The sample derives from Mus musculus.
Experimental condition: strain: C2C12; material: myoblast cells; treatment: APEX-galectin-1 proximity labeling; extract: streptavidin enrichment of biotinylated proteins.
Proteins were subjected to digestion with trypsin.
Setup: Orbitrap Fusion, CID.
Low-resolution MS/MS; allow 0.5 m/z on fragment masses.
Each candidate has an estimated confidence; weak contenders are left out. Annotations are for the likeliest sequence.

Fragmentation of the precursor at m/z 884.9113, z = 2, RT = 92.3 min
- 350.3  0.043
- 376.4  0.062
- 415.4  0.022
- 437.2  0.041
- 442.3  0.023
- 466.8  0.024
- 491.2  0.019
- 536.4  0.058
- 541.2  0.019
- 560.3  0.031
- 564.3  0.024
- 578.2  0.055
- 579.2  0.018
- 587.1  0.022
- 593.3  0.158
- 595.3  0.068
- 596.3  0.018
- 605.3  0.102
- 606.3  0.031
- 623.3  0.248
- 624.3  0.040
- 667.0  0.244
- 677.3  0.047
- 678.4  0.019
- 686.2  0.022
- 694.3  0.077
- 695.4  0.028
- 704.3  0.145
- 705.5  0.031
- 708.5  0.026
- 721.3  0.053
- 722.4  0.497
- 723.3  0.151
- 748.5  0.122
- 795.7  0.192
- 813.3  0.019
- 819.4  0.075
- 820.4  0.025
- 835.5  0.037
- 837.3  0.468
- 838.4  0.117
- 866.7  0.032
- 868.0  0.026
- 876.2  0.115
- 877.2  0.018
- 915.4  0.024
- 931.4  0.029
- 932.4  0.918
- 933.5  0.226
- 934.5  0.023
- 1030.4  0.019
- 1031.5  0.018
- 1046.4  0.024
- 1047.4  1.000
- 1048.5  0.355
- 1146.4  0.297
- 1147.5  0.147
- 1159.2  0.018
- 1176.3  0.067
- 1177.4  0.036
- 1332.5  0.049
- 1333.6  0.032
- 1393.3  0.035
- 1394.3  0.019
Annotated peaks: 376.4 is y(1), 437.2 is b(4), 466.8 is y(6)^2+, 536.4 is y(2), 593.3 is y(3), 595.3 is a(5), 605.3 is b(5)-H2O, 606.3 is b(5)-H2O M+1, 623.3 is b(5), 624.3 is b(5) M+1, 667.0 is y(9)^2+, 694.3 is a(6), 704.3 is b(6)-H2O or y(4)-NH3, 721.3 is y(4), 722.4 is b(6), 723.3 is b(6) M+1, 748.5 is y(10)^2+, 819.4 is b(7)-H2O, 820.4 is b(7)-H2O M+1, 835.5 is y(5), 837.3 is b(7), 838.4 is b(7) M+1, 876.2 is p-H2O^2+, 915.4 is y(6)-NH3, 932.4 is y(6), 933.5 is y(6) M+1, 1047.4 is y(7), 1146.4 is y(8), 1147.5 is y(8) M+1, 1176.3 is b(10), 1177.4 is b(10) M+1
Call: SGEYWVDPNQGC[+57.0215]K[+229.1629] (99%)
Mods: carbamidomethylation on C12 and a TMT 6/10/11-plex tag on K13
Elemental formula: C74[13C]4H114N19[15N]O25S
Calculated monoisotopic mass: 1767.8089 Da
Mass error: -0.5 ppm
Intensity explained: 81%
Protein's organism: Mus musculus